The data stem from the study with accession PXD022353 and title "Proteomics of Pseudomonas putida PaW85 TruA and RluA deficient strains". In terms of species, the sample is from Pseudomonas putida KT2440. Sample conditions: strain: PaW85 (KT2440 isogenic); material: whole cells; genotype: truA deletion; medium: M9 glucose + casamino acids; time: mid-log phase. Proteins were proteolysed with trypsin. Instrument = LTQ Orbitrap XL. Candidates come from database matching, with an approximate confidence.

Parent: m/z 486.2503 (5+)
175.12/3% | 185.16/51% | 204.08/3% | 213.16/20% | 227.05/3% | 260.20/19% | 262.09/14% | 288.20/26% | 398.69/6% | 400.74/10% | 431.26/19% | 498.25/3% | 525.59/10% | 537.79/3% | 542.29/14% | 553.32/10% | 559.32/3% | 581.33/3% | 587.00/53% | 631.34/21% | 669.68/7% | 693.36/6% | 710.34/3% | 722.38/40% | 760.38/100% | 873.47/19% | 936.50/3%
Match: TC(cam)AASDRTGHALLHTLYQGNLK - fairly high
Modifications: carbamidomethylation on C2
Formula: C103H167N33O33S
Calculated monoisotopic mass: 2426.2125 Da
Mass error: +1.1 ppm
Bond coverage: 6 of 21
Source protein: Succinate dehydrogenase flavoprotein subunit (sdhA, Q88FA7)
Protein positions: 137-158
Protein's organism: Pseudomonas putida
Measured neutral mass: 2426.215 Da
Fragment ions: {"260.20": "y(2)", "262.09": "b(2)", "431.26": "y(4)", "542.29": "y(5)-NH3", "559.32": "y(5)", "722.38": "y(6)", "936.50": "y(8)"}